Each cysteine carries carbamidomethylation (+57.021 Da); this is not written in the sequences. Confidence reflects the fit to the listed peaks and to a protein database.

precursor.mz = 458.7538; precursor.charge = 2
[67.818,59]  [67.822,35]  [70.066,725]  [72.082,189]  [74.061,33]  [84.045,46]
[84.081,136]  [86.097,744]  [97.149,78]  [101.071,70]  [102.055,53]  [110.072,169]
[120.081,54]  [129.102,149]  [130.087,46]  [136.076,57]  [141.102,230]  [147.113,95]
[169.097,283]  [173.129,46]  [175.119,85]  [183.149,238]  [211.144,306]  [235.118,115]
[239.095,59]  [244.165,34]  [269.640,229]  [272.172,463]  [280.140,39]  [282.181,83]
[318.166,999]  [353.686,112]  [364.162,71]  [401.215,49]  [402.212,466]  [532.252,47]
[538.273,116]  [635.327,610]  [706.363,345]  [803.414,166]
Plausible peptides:
  LPAPHEPR, 99%
Mods: none; Backbone bonds with an ion: 7 of 7; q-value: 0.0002; Precursor neutral mass: 915.493 Da
Peak identities: y1 (175.119); y2 (272.172); y3 (401.215); y4 (538.273); y4(2+) (269.640); y5 (635.327); y5(2+) (318.166); y6 (706.363); y6(2+) (353.686); y7 (803.414); y7(2+) (402.212); b2 (211.144); b3 (282.181); a2 (183.149); int(PA-CO) (141.102); int(PA) (169.097); int(PH) (235.118); int(PHE) (364.162); int(PAPHE) (532.252); imm(P) (70.066); imm(E-H2O) (84.045); imm(L/I) (86.097); imm(E) (102.055); imm(H) (110.072)

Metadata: Digestion was done with trypsin. Acquisition instrument: Q Exactive HF.